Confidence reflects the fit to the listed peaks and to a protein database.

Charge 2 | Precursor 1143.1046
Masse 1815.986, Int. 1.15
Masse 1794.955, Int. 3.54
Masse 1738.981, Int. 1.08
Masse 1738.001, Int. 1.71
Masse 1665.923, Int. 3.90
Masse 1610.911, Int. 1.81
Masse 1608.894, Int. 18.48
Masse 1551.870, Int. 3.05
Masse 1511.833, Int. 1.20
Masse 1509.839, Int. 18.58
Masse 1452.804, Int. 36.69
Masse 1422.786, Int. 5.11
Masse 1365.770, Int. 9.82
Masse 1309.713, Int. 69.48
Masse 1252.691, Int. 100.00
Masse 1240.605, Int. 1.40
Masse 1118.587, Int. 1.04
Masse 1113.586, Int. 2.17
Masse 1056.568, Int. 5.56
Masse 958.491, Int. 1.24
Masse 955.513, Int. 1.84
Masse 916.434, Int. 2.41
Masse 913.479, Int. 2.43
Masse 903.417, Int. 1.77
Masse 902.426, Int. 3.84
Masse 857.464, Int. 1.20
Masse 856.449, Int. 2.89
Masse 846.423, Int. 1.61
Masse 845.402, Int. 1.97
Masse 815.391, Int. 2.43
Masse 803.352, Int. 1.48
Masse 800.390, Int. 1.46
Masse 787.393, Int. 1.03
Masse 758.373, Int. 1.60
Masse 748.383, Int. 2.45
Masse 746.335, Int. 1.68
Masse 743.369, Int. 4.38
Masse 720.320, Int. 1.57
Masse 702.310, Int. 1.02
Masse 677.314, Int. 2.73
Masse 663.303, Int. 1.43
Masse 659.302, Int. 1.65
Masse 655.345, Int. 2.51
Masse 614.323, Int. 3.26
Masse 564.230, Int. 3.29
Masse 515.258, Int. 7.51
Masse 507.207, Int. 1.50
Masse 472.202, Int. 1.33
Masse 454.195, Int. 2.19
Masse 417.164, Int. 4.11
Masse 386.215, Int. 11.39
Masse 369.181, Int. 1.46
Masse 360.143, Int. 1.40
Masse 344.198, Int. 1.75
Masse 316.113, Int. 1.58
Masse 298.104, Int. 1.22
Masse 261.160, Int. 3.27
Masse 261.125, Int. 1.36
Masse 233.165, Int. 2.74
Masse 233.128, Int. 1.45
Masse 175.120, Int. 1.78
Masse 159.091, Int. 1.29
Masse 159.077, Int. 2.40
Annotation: 175.120: y1+, 386.215: y3+, 515.258: y4+, 614.323: y5+, 743.369: y6+, 856.449: y7+, 955.513: y8+, 1056.568: y9+, 1252.691: y11+, 1365.770: y12+, 1452.804: y13+, 1551.870: y14+, 1608.894: y15+, 1794.955: y16+, 261.160: b2+, 677.314: b5+, 344.198: b3-H2O+, 659.302: b5-H2O+, 815.391: b7-H2O+, 902.426: b8-H2O+, 233.165: a2+, 298.104: internal EE[Carbamidomethyl]-H2O, 316.113: internal EE[Carbamidomethyl], 417.164: internal TEE[Carbamidomethyl], 472.202: internal EE[Carbamidomethyl]GV, 564.230: internal FTEE[Carbamidomethyl]
Likeliest peptide: IFTEE[Carbamidomethyl]GVSIPVTVIEVEPNR (65%); alternatively IFTE[Carbamidomethyl]EGVSIPVTVIEVEPNR (5%)
Measured neutral mass: 2284.195 Da

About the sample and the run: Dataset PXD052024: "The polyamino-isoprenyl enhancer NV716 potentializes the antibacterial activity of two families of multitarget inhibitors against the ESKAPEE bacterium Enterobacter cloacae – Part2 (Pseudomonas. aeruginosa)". The sample under study is from Pseudomonas aeruginosa BWHPSA046. Conditions of this sample: strain: PAO1; material: total cell lysate; extract: streptavidin enrichment of desthiobiotin-clicked proteins. Protein cleavage by trypsin. Instrument | Q Exactive Plus. These are deconvoluted peaks, so an ion of higher charge, the precursor included, can appear at its 1+ m/z.